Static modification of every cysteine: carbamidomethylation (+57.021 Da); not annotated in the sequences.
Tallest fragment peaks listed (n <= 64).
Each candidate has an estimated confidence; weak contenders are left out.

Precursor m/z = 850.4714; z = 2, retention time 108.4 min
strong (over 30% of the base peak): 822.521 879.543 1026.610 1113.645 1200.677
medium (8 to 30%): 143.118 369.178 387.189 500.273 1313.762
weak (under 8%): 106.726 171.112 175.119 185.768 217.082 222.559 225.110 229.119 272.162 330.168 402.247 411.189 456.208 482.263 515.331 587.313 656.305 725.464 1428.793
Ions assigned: 143.118 [a2], 171.112 [b2], 175.119 [y1], 217.082 [int TD], 229.119 [int DL], 272.162 [b3], 330.168 [int LTD], 369.178 [b4-H2O], 387.189 [b4], 402.247 [y3], 482.263 [b5-H2O], 500.273 [b5], 515.331 [y4], 725.464 [y6], 822.521 [y7], 879.543 [y8], 1026.610 [y9], 1113.645 [y10], 1200.677 [y11], 1313.762 [y12], 1428.793 [y13]
Candidates, best first:
1) GLTDLSSFGPPLLNLR | confident
Mods: none
Precursor mass error: -1.3 ppm
Bonds covered: 12 of 15
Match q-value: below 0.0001
Protein match: Uncharacterized protein (KIW84_050406, A0A9D5AC14)
Precursor neutral mass: 1698.928 Da
Stretches of unproven order: G1-L2, P11-L12, N14-L15

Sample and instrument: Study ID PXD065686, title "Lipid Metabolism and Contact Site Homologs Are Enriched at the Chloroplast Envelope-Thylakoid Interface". The biological source of the sample is Lathyrus oleraceus. Conditions of this sample: material: chloroplast membrane fraction; extract: sucrose gradient membrane fraction, in-gel tryptic digest. Proteins were digested with trypsin. The instrument in this experiment was Orbitrap Eclipse.